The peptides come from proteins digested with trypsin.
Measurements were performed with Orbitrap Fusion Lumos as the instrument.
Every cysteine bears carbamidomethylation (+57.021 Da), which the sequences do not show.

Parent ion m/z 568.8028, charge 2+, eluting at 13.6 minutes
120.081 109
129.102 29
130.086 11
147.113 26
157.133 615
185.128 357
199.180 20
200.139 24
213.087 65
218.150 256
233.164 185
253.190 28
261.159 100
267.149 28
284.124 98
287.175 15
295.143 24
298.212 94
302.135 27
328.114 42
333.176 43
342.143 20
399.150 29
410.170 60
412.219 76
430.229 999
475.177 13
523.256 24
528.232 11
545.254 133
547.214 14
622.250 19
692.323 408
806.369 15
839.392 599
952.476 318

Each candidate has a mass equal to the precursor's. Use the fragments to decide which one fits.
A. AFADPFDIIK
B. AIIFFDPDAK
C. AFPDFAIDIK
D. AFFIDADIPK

Answer: B
Matched ions (b and y): 1 for A, 10 for B, 1 for C and 1 for D.

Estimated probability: 99%
Assigned peaks: 147.113 [y1], 218.150 [y2], 333.176 [y3], 430.229 [y4], 545.254 [y5], 692.323 [y6], 839.392 [y7], 952.476 [y8], 185.128 [b2], 298.212 [b3], 129.102 [y1-H2O], 130.086 [y1-NH3], 200.139 [y2-H2O], 412.219 [y4-H2O], 528.232 [y5-NH3], 157.133 [a2], 213.087 [int DP], 233.164 [int IF-CO], 261.159 [int IF], 267.149 [int FF-CO], 284.124 [int PDA], 295.143 [int FF], 328.114 [int DPD], 399.150 [int DPDA], 410.170 [int FFD], 523.256 [int IFFD], 120.081 [imm F]